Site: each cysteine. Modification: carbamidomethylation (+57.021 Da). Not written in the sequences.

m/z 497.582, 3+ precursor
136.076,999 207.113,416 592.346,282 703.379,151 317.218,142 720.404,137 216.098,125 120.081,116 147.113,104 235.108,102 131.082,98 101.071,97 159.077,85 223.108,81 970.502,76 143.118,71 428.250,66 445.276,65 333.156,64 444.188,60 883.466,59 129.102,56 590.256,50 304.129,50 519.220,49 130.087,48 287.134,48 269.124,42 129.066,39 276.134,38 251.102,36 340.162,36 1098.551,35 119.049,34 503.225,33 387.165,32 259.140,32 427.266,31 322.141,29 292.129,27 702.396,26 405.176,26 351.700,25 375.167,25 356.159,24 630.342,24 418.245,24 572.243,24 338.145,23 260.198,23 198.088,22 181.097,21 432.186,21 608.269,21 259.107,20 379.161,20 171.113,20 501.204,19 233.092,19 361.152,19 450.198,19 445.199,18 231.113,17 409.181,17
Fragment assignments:
| m/z | ion |
|---|---|
| 147.113 | y_1 |
| 260.198 | y_2 |
| 317.218 | y_3 |
| 445.276 | y_4 |
| 592.346 | y_5 |
| 720.404 | y_6 |
| 883.466 | y_7 |
| 970.502 | y_8 |
| 1098.551 | y_10 |
| 235.108 | b_2 |
| 322.141 | b_3 |
| 450.198 | b_5 |
| 608.269 | b_7 |
| 129.102 | y_1-H2O |
| 130.087 | y_1-NH3 |
| 427.266 | y_4-H2O |
| 428.250 | y_4-NH3 |
| 703.379 | y_6-NH3 |
| 304.129 | b_3-H2O |
| 375.167 | b_4-H2O |
| 432.186 | b_5-H2O |
| 503.225 | b_6-H2O |
| 590.256 | b_7-H2O |
| 207.113 | a_2 |
| 129.066 | internal-AG |
| 131.082 | internal-SA-CO |
| 143.118 | internal-GL-CO |
| 159.077 | internal-SA |
| 171.113 | internal-GL |
| 198.088 | internal-SAG-H2O |
| 216.098 | internal-SAG |
| 223.108 | internal-YS-CO |
| 233.092 | internal-YS-H2O |
| 251.102 | internal-YS |
| 276.134 | internal-QF |
| 287.134 | internal-SAGA |
| 292.129 | internal-YQ |
| 333.156 | internal-FQG |
| 361.152 | internal-SYQ-H2O |
| 379.161 | internal-SYQ |
| 101.071 | imm(Q) |
| 120.081 | imm(F) |
| 136.076 | imm(Y) |
Candidates, best first:
1. AYSAGASYQFQGLK | 0.99
Explained intensity: 87%
Cleavages seen: 12 of 13
From protein: Gram-negative porin family protein (C7S16_4440, A0AAW9CL64)
Organism: Burkholderia thailandensis

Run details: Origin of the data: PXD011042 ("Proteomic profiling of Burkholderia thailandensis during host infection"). Organisms in this study: Homo sapiens and Burkholderia thailandensis. The sample: extract: total lysate (input); fraction: gel band 9. Proteins were proteolysed with trypsin. The data come from Q Exactive.